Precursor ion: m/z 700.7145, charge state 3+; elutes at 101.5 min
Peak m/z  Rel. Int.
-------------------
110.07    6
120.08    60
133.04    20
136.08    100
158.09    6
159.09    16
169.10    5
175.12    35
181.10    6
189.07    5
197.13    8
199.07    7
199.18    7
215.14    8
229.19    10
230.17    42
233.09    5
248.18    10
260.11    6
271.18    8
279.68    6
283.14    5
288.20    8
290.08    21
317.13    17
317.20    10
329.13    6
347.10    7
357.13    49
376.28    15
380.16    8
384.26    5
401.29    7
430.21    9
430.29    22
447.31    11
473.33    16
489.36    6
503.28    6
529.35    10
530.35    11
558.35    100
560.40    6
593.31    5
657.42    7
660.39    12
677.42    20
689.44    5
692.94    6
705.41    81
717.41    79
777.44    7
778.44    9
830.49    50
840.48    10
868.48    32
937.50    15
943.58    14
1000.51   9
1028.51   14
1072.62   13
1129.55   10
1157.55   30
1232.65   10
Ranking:
1) [TMT6plex]-SLQFYC[Carbamidomethyl]EILGMQLLR, firm, 99%
Mods: a TMT 6/10/11-plex tag on the N-terminus and carbamidomethylation on C6 | Elemental formula: C92[13C]4H155N22[15N]O25S2 | Error: +5.1 ppm | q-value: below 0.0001 | Taxon: Synechococcus elongatus | Residues whose order the peaks leave open: none
Peak identities: 136.08 is imm(Y); 558.35 is b3; 705.41 is b4; 717.41 is y6; 120.08 is imm(F); 830.49 is y7; 230.17 is intact tag; 175.12 is y1; 868.48 is b5; 1157.55 is b7; 430.29 is b2; 290.08 is int(C[Carbamidomethyl]E); 677.42 is a4; 133.04 is imm(C(cam)); 317.13 is int(GMQ); 943.58 is y8; 1028.51 is b6; 1072.62 is y9; 660.39 is y5; 530.35 is a3; 317.20 is b1; 529.35 is y4; 1129.55 is a7; 840.48 is a5; 1232.65 is y10; 430.21 is int(LGMQ); 1000.51 is a6; 288.20 is y2; 271.18 is y2-NH3; 401.29 is y3; 158.09 is y1-NH3; 260.11 is int(MQ); 384.26 is y3-NH3; 189.07 is int(GM)

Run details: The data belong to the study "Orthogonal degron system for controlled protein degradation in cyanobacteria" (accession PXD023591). Species: Synechococcus elongatus PCC 7942 = FACHB-805. Sample conditions: strain: PCC 7942; method: TMT labelling, nanoLC-MS/MS Q Exactive HF-X, HCD DDA; mixed conditions: uninduced, 2 h induced, 4 h induced degron system (3 replicates each). Protein digestion was performed with trypsin.